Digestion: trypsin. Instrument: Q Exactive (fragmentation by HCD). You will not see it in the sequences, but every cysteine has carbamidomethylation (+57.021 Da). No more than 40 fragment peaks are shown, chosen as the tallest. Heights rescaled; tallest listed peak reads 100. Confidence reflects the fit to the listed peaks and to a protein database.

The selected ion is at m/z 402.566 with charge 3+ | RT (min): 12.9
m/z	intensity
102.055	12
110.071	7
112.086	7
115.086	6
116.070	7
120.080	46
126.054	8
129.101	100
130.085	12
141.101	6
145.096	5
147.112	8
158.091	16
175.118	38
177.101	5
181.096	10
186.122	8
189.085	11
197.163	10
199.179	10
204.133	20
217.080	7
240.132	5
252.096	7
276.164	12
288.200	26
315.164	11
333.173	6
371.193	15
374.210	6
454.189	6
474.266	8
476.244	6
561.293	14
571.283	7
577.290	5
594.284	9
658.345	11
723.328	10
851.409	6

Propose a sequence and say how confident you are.
KLIKEGGFEGK - secure, 99%

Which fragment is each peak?
ion	m/z
imm(E)	102.055
imm(F)	120.080
y1-H2O	129.101
y1-NH3	130.085
y1	147.112
y2-H2O	186.122
y2	204.133
y3-H2O	315.164
y3	333.173
y6	594.284
y7	723.328